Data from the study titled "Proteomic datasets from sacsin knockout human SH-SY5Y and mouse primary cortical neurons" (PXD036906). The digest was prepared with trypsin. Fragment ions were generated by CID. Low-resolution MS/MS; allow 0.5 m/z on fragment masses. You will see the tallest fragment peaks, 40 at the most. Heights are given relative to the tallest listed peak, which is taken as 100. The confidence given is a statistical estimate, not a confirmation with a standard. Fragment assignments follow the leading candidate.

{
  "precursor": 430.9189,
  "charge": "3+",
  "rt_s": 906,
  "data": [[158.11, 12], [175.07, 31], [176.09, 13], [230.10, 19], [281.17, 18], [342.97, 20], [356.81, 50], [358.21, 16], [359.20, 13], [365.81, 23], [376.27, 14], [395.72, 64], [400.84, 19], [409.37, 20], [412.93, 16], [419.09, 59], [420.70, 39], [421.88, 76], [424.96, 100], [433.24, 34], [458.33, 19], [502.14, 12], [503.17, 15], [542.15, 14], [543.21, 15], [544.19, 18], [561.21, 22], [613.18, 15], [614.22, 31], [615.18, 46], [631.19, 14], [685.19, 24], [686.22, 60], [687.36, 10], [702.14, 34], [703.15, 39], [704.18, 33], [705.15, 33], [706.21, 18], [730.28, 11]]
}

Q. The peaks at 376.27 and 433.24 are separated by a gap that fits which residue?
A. Taking the difference yields 56.97, in agreement with glycine (G), residue mass 57.02.

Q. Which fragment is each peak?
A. 376.27 = y1, 433.24 = y2, 561.21 = y3, 281.17 = y3^2, 542.15 = b3, 730.28 = b5, 365.81 = b5^2, 458.33 = b7^2, 358.21 = y1-18, 356.81 = b5-18^2, 420.70 = b6-18^2, 424.96 = prec-18^3

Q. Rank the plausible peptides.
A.
#1 (+229.16)-SPQTSQGK(+229.16), probability 95%

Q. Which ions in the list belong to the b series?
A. b3, b5 and b7.